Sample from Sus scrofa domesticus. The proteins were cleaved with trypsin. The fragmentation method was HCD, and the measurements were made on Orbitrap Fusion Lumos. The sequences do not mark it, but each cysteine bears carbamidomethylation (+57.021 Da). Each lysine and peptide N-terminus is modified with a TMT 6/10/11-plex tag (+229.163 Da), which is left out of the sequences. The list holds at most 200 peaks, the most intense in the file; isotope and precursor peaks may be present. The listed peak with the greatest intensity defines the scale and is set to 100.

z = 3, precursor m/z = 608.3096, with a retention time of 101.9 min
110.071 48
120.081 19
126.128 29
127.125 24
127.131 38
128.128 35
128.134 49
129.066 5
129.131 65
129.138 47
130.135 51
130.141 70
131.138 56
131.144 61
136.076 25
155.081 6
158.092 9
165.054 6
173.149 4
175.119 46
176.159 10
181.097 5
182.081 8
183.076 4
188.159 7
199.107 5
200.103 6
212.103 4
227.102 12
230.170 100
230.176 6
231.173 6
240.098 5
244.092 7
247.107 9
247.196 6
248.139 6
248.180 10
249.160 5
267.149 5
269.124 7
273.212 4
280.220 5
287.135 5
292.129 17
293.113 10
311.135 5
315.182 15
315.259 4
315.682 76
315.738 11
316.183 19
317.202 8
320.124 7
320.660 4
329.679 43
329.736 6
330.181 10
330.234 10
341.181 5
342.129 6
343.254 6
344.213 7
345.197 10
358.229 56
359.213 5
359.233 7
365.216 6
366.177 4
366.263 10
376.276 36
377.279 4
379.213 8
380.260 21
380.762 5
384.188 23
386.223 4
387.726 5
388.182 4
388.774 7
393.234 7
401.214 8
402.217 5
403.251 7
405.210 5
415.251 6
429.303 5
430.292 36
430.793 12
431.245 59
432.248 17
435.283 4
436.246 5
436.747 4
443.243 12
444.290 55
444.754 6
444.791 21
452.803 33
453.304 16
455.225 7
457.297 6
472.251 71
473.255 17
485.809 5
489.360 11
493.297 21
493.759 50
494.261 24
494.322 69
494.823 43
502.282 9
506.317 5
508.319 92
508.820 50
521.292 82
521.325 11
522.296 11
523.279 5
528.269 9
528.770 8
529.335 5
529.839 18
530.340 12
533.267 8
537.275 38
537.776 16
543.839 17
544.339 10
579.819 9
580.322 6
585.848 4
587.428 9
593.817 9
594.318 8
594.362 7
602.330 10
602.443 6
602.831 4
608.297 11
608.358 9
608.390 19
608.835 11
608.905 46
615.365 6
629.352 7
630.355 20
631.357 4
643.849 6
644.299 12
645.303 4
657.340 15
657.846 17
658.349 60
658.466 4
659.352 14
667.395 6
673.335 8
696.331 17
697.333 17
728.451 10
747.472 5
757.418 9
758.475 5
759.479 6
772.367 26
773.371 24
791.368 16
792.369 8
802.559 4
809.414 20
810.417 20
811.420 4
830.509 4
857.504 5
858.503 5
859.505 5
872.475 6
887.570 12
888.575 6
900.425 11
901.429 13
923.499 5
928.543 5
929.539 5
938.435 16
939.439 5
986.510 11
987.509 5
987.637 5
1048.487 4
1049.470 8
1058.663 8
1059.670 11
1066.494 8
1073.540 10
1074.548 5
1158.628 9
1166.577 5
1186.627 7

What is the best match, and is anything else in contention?
QYHVQFFGDAPER (0.99)

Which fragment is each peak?
175.12 (y1), 401.21 (y3), 472.25 (y4), 644.30 (y6), 791.37 (y7), 938.44 (y8), 1066.49 (y9), 358.23 (b1), 521.29 (b2), 658.35 (b3), 329.68 (b3(2+)), 757.42 (b4), 379.21 (b4(2+)), 443.24 (b5(2+)), 158.09 (y1-NH3), 287.14 (y2-NH3), 384.19 (y3-NH3), 455.23 (y4-NH3), 1048.49 (y9-H2O), 1049.47 (y9-NH3), 330.23 (a1), 493.30 (a2), 630.36 (a3), 244.09 (internal GDA), 320.12 (internal FGD), 110.07 (H immonium), 120.08 (F immonium), 136.08 (Y immonium), 230.17 (whole tag), 126.13 (tag reporter), 127.13 (tag reporter), 127.13 (tag reporter), 128.13 (tag reporter), 128.13 (tag reporter), 129.13 (tag reporter), 129.14 (tag reporter), 130.14 (tag reporter), 130.14 (tag reporter), 131.14 (tag reporter), 131.14 (tag reporter), 231.17 (whole tag iso1), 330.18 (b3(2+) iso1), 359.23 (b1 iso1), 402.22 (y3 iso1), 473.26 (y4 iso1), 522.30 (b2 iso1), 631.36 (a3 iso1), 645.30 (y6 iso1), 659.35 (b3 iso1), 792.37 (y7 iso1), 939.44 (y8 iso1)
Looks chimeric with: SNPEDQILYQTER (3+), giving 405.21 (y3), 431.25 (b2), 533.27 (y4), 657.34 (b4), 696.33 (y5), 772.37 (b5), 809.41 (y6), 900.43 (b6)